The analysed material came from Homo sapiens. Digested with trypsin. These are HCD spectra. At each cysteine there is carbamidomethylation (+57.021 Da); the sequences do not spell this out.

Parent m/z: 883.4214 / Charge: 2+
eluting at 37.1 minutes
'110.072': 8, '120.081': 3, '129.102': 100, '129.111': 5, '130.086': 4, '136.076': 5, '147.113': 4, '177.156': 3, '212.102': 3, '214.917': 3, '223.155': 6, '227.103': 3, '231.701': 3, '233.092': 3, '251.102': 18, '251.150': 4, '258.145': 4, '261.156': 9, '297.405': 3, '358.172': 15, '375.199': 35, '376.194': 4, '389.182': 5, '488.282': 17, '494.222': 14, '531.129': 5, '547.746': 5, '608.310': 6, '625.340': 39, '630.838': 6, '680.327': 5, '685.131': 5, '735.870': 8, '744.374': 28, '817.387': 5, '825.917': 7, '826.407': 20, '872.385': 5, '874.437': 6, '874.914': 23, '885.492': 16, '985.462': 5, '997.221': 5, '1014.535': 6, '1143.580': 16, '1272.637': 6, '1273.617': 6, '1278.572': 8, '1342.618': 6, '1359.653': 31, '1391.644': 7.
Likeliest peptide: N[Deamidated]YKSEEEFIHINNK
Estimated confidence: 99%
Chemical formula: C78H116N20O27
Precursor error: -2.1 ppm
Bond coverage: 12 of 13
From protein: Lysine--tRNA ligase (KARS1, Q15046)
Interpreted peaks:
| m/z | ion |
|---|---|
| 147.113 | y1 |
| 261.156 | y2 |
| 375.199 | y3 |
| 488.282 | y4 |
| 625.340 | y5 |
| 885.492 | y7 |
| 1014.535 | y8 |
| 1143.580 | y9 |
| 1272.637 | y10 |
| 1359.653 | y11 |
| 680.327 | y11^2 |
| 744.374 | y12^2 |
| 825.917 | y13^2 |
| 494.222 | b4 |
| 1278.572 | b10 |
| 1391.644 | b11 |
| 129.102 | y1-H2O |
| 130.086 | y1-NH3 |
| 358.172 | y3-NH3 |
| 608.310 | y5-NH3 |
| 1342.618 | y11-NH3 |
| 735.870 | y12-NH3^2 |
| 817.387 | y13-NH3^2 |
| 389.182 | b3-H2O |
| 251.102 | a2 |
| 874.914 | p-NH3^2 |
| 223.155 | IH-CO internal |
| 251.150 | IH internal |
| 110.072 | Imm-H |
| 120.081 | Imm-F |
| 136.076 | Imm-Y |